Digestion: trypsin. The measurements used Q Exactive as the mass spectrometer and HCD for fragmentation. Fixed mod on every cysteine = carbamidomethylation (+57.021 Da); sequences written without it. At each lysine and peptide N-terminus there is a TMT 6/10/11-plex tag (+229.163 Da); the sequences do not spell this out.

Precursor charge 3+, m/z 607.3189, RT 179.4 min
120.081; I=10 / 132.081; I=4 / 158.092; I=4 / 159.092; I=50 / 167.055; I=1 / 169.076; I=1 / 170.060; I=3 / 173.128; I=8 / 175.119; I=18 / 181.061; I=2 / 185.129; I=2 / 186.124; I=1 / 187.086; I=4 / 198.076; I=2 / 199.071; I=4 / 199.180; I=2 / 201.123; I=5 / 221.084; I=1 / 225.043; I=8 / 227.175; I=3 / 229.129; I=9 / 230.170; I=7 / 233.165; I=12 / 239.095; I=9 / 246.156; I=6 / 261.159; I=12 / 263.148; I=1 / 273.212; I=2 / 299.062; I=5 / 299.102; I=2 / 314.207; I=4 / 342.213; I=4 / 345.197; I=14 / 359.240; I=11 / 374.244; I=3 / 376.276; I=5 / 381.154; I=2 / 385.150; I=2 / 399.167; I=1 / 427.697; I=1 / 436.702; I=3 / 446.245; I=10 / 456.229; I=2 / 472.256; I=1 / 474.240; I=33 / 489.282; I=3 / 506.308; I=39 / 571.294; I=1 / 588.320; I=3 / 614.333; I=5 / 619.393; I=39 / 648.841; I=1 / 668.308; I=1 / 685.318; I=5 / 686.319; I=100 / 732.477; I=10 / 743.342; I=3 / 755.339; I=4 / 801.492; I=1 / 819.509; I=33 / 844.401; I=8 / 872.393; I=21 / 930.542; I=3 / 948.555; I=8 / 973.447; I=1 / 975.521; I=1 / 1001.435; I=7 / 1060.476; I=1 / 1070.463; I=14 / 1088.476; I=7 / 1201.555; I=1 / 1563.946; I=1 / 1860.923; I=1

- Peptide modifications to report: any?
  No modifications to list.

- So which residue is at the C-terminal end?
  Arginine, written R.

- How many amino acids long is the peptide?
  Residues: 13.

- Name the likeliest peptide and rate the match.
  DEPDWESLIFLAR, 99%

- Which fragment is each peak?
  [(120.081, "immonium F"), (158.092, "y1-NH3"), (159.092, "immonium W"), (173.128, "internal SL-CO"), (175.119, "y1"), (185.129, "internal LA"), (199.180, "internal LI-CO"), (201.123, "internal SL"), (227.175, "internal LI"), (229.129, "y2-NH3"), (230.170, "intact tag"), (233.165, "internal IF-CO"), (246.156, "y2"), (261.159, "internal IF"), (314.207, "internal SLI"), (342.213, "y3-NH3"), (345.197, "b1"), (359.240, "y3"), (374.244, "internal LIF"), (399.167, "internal PDW"), (446.245, "a2"), (456.229, "b2-H2O"), (474.240, "b2"), (489.282, "y4-NH3"), (506.308, "y4"), (571.294, "b3"), (619.393, "y5"), (668.308, "b4-H2O"), (686.319, "b4"), (732.477, "y6"), (801.492, "y7-H2O"), (819.509, "y7"), (844.401, "a5"), (872.393, "b5"), (930.542, "y8-H2O"), (948.555, "y8"), (973.447, "a6"), (1001.435, "b6"), (1060.476, "a7"), (1070.463, "b7-H2O"), (1088.476, "b7"), (1201.555, "b8")]

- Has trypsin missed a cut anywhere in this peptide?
  Zero.

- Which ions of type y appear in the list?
  y1, y2, y3, y4, y5, y6, y7 and y8.

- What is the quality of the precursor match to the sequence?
  Theory gives m/z 607.3191; the error is then -0.3 ppm.